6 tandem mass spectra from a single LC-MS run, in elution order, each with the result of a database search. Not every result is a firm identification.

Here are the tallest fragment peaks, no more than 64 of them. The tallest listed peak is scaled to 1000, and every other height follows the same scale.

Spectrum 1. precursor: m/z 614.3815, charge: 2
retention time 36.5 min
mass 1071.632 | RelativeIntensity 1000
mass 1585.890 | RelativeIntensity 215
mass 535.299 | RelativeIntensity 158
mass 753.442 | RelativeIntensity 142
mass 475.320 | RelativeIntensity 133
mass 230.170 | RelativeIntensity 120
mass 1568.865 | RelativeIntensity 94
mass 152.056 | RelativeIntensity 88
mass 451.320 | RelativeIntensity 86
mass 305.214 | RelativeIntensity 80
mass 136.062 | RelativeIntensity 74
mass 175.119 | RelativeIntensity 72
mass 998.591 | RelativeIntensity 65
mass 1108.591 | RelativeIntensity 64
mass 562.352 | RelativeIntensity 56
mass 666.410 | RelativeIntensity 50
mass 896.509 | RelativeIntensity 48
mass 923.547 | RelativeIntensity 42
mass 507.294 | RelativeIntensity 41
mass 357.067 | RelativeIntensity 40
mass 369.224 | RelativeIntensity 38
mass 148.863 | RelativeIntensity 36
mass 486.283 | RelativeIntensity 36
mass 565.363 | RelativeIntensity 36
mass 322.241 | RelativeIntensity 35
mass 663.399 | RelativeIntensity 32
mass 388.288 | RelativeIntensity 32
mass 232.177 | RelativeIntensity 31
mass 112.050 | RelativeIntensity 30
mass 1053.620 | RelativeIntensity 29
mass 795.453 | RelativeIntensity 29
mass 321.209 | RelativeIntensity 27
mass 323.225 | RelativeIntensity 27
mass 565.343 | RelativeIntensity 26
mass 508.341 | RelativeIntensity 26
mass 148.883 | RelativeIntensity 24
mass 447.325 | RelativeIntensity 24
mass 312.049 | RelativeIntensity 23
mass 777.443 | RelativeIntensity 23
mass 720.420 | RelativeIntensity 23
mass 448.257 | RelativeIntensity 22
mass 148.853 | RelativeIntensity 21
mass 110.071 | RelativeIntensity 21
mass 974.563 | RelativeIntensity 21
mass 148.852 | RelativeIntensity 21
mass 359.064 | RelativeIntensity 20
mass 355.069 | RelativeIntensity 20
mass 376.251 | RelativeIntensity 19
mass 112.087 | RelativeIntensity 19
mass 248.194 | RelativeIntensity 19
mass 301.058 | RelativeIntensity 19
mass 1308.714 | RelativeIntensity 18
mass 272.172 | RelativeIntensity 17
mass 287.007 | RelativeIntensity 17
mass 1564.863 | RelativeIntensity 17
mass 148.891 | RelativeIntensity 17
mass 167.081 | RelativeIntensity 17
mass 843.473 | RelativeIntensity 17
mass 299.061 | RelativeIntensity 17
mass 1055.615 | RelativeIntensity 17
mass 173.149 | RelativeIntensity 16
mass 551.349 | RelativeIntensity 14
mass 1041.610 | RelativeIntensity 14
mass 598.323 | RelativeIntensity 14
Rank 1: [TMTpro]-LGSTGGK[TMTpro] - 95%
Labelled peaks: 451.320 y1 | 508.341 y2 | 565.363 y3 | 666.410 y4 | 753.442 y5 | 475.320 b2 | 562.352 b3 | 663.399 b4 | 720.420 b5 | 777.443 b6 | 447.325 a2 | 305.214 intact tag

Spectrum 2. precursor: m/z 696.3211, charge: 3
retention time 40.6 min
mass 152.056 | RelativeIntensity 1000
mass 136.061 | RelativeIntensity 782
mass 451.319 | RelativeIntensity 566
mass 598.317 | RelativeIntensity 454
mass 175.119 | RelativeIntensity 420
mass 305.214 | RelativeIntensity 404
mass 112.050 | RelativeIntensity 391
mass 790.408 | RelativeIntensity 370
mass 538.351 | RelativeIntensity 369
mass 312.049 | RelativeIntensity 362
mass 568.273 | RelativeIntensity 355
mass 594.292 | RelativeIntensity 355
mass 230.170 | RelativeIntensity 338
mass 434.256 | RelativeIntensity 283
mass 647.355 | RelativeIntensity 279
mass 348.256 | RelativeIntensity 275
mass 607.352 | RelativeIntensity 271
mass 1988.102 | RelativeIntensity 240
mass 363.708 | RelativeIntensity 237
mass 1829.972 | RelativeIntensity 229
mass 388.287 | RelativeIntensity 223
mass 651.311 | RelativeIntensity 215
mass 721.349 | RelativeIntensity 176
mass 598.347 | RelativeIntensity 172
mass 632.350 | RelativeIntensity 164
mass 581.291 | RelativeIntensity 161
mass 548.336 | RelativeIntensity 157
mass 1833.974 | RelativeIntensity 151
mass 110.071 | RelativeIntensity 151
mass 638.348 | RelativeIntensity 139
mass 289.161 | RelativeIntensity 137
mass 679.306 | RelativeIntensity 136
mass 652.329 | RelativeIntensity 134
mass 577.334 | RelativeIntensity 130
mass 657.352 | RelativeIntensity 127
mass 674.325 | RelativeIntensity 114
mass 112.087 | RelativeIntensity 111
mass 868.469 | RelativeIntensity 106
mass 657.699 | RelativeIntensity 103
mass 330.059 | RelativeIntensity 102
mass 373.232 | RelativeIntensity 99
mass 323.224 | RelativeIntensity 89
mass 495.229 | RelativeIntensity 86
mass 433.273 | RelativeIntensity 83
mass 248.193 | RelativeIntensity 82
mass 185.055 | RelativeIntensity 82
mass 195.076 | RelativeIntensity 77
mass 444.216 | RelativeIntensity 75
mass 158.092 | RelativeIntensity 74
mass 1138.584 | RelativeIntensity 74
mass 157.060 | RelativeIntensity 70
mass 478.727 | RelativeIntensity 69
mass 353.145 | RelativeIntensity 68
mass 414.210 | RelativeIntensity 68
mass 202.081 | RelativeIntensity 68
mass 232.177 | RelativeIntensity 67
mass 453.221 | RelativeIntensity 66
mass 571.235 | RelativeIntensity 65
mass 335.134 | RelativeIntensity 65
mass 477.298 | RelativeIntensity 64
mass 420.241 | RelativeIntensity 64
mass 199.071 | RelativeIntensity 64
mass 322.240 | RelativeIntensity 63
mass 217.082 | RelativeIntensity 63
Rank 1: [TMTpro]-EM[Oxidation]AS[Phospho]PSSESNESK[TMTpro] - 85%
From protein: SEC23-interacting protein (Sec23ip, Q6NZC7)
Labelled peaks: 451.319 y1 | 538.351 y2 | 868.469 y5 | 434.256 b1 | 581.291 b2 | 652.329 b3 | 721.349 b4-H3PO4 | 305.214 intact tag

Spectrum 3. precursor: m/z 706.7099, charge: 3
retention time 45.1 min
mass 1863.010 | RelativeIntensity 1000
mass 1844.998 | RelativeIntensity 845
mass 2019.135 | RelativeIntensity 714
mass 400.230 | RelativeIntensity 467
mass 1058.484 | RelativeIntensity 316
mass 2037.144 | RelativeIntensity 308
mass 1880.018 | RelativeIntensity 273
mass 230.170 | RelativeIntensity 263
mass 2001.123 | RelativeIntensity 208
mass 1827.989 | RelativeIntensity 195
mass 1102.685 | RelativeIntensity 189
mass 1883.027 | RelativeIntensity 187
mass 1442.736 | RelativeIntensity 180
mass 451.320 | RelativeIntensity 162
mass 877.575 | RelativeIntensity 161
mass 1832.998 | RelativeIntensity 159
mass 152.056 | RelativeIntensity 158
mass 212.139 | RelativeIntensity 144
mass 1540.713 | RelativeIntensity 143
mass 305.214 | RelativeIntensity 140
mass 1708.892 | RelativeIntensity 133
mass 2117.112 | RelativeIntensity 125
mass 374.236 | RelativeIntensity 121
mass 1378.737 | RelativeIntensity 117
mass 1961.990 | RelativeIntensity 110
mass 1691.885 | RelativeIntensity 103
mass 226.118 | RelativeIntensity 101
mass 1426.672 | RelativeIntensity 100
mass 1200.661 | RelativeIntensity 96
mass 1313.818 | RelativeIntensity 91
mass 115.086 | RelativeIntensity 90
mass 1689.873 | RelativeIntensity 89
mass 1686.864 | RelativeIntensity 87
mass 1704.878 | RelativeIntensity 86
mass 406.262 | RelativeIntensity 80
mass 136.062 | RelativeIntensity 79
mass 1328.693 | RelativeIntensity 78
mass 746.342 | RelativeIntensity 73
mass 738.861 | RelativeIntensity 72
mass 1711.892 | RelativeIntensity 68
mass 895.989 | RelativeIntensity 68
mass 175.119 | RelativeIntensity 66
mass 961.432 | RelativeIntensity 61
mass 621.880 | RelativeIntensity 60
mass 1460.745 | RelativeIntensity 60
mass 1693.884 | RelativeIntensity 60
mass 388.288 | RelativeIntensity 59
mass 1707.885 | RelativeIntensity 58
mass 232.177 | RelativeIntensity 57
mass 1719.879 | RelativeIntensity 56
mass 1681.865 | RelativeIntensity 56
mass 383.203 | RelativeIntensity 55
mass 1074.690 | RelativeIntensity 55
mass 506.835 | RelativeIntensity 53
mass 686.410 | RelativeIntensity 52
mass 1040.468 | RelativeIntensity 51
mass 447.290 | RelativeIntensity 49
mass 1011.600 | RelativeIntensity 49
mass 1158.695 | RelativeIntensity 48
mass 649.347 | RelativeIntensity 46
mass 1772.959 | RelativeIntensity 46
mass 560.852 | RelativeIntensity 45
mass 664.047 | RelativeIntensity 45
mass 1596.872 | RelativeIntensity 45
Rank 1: [TMTpro]-TS[Phospho]SSETEEK[TMTpro]K[TMTpro] - 45% / [TMTpro]-TSS[Phospho]SETEEK[TMTpro]K[TMTpro] - 25% / [TMTpro]-TSSS[Phospho]ETEEK[TMTpro]K[TMTpro] - 20%
The site of the modification is ambiguous.
From protein: CD2-associated protein (Cd2ap, Q9JLQ0)
Labelled peaks for the first candidate: 451.320 y1 | 506.835 y3++ | 621.880 y5++ | 406.262 b1 | 649.347 b4-H3PO4 | 305.214 intact tag

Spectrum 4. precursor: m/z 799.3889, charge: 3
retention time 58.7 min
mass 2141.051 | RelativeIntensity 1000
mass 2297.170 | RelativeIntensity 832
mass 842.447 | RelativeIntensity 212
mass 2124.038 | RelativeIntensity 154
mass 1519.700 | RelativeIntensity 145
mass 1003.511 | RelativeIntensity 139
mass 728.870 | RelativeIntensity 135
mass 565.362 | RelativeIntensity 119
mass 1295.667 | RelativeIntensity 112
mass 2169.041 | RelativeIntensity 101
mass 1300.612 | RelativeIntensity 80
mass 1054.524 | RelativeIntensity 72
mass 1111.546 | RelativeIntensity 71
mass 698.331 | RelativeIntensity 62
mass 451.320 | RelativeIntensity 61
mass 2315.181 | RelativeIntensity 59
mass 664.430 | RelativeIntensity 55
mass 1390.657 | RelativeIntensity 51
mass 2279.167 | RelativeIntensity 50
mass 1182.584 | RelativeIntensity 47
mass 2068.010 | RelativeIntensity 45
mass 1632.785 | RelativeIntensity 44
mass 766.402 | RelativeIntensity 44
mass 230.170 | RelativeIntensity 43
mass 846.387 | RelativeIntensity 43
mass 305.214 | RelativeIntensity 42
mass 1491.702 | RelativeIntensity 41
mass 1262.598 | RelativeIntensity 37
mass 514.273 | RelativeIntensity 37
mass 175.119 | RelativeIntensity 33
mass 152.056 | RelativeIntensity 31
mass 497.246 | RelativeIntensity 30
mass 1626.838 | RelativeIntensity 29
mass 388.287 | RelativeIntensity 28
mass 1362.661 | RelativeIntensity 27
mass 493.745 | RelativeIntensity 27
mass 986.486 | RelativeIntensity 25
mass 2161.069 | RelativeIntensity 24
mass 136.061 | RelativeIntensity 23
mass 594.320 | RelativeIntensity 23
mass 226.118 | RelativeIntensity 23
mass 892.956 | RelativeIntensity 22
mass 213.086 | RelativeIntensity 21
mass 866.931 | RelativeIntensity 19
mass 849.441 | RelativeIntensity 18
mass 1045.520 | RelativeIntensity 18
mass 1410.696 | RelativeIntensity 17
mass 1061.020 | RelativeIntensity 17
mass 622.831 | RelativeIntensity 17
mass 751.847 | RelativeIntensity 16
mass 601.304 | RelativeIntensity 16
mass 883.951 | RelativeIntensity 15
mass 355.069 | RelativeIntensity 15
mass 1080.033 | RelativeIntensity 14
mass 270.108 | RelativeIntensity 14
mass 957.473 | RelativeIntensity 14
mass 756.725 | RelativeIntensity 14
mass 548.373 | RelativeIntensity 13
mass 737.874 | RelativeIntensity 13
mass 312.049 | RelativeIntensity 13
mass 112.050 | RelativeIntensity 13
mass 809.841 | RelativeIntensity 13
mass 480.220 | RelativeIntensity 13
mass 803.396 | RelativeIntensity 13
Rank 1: [TMTpro]-S[Phospho]AASREDLAGPDIGASPQGGR - 75% / [TMTpro]-SAAS[Phospho]REDLAGPDIGASPQGGR - 25%
The site of the modification is ambiguous.
From protein: Ras-specific guanine nucleotide-releasing factor RalGPS2 (Ralgps2, Q9ERD6)
Labelled peaks for the first candidate: 175.119 y1 | 514.273 y5 | 601.304 y6 | 842.447 y9 | 957.473 y10 | 1054.524 y11 | 1111.546 y12 | 1182.584 y13 | 1295.667 y14 | 1410.696 y15 | 497.246 y5-NH3 | 1003.511 b7-H3PO4 | 594.320 b9-H3PO4++ | 622.831 b10-H3PO4++ | 728.870 b12-H3PO4++ | 1626.838 b14-H3PO4 | 849.441 b15-H3PO4++ | 892.956 b16-H3PO4++ | 226.118 int(AGP) | 270.108 int(GPD) | 305.214 intact tag

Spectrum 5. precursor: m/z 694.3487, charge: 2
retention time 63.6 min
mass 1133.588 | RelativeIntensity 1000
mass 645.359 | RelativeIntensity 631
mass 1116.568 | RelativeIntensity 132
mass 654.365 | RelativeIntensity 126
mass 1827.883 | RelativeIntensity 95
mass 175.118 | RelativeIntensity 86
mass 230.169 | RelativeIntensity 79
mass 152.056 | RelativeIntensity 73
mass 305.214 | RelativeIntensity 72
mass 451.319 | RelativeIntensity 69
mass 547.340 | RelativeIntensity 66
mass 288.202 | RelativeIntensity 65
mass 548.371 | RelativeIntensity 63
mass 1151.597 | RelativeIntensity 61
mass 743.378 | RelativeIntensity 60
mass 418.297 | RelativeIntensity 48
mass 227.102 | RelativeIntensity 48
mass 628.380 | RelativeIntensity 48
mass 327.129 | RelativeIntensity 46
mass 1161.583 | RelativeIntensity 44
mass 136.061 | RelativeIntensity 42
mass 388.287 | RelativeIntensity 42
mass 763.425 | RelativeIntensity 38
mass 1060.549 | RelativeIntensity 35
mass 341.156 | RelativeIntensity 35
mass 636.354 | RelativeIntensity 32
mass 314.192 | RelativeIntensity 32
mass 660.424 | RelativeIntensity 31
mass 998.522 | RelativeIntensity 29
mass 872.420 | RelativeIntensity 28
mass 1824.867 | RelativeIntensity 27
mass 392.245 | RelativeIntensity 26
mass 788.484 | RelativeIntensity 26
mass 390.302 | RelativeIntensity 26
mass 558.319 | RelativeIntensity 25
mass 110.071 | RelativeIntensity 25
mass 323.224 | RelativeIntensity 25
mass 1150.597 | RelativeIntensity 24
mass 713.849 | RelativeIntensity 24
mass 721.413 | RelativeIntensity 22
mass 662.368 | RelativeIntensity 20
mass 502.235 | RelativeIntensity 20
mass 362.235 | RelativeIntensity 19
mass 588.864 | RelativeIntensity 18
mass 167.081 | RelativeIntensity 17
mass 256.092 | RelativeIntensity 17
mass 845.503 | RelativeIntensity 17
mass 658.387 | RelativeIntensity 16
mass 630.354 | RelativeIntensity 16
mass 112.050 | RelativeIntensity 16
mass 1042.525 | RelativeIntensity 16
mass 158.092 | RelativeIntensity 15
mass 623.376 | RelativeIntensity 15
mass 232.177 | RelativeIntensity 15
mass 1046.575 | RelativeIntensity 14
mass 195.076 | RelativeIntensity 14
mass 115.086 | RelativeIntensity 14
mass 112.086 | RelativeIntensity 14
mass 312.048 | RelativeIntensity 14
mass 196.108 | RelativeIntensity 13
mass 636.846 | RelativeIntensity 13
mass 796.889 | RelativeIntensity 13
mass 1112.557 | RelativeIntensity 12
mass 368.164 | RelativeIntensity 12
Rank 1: [TMTpro]-LELQGSNS[Phospho]R - 90% / [TMTpro]-LELQGS[Phospho]NSR - 10%
The site of the modification is ambiguous.
From protein: Nucleolin (Ncl, P09405)
Labelled peaks for the first candidate: 175.118 y1 | 418.297 b1 | 547.340 b2 | 660.424 b3 | 788.484 b4 | 845.503 b5 | 1046.575 b7 | 158.092 y1-NH3 | 502.235 y5-H3PO4 | 743.378 y7-H3PO4 | 872.420 y8-H3PO4 | 390.302 a1 | 645.359 prec-H3PO4++ | 112.086 Imm-R-NH3 | 305.214 intact tag

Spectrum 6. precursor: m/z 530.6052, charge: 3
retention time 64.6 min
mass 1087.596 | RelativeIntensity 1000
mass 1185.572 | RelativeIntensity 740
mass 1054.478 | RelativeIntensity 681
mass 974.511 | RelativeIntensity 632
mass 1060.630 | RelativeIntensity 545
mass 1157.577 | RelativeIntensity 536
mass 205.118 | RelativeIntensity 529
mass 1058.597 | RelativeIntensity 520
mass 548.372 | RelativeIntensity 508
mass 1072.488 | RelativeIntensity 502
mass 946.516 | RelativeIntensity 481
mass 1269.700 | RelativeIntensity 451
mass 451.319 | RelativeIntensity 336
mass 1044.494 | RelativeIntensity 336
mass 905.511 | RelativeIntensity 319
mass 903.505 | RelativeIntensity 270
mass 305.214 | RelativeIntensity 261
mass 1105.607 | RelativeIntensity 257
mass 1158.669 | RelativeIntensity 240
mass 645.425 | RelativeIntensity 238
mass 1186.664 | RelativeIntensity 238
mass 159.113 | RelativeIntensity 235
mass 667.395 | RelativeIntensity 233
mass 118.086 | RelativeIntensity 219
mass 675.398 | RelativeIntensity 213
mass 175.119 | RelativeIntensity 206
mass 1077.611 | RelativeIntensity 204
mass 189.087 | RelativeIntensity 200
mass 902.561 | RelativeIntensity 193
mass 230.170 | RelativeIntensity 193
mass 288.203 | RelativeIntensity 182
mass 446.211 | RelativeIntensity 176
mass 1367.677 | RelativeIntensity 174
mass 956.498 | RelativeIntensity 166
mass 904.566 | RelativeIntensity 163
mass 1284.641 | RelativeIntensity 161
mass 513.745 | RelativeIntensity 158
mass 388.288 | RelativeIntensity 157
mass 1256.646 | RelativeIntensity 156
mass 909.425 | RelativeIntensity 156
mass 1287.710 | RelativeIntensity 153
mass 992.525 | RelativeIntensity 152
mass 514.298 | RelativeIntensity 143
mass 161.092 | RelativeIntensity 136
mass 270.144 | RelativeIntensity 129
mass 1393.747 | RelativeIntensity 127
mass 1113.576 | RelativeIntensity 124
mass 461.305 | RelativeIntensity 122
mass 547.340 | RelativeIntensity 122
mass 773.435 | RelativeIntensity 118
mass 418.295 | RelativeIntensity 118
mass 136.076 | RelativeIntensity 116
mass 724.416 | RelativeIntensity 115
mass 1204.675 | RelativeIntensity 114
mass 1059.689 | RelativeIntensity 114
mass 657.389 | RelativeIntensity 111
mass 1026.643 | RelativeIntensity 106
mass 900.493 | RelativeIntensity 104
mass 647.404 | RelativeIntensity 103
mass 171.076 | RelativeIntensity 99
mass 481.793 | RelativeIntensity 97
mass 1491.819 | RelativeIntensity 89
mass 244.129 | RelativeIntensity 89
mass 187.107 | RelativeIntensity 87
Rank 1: [TMTpro]-RHS[Phospho]GSYLVTSV - 90% / [TMTpro]-RHSGS[Phospho]YLVTSV - 5%
The site of the modification is ambiguous.
From protein: Adenomatous polyposis coli protein (Apc, Q61315)
Labelled peaks for the first candidate: 118.086 y1 | 205.118 y2 | 909.425 b5 | 1072.488 b6 | 1185.572 b7 | 1284.641 b8 | 187.107 y2-H2O | 667.395 b3-H3PO4 | 724.416 b4-H3PO4 | 446.211 b5-H2O++ | 974.511 b6-H3PO4 | 1054.478 b6-H2O | 1087.596 b7-H3PO4 | 1186.664 b8-H3PO4 | 1287.710 b9-H3PO4 | 1367.677 b9-H2O | 1044.494 a6 | 1157.577 a7 | 1256.646 a8 | 136.076 Imm-Y | 305.214 intact tag

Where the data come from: The specimen is from Mus musculus. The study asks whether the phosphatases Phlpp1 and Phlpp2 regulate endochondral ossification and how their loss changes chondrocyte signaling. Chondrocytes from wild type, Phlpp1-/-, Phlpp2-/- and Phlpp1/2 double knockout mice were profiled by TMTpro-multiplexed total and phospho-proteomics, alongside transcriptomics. Sample conditions: material: chondrocytes; extract: phosphopeptide enriched (Fe-NTA); fraction: 07. The protease here was trypsin. For these measurements the instrument was Orbitrap Fusion Lumos.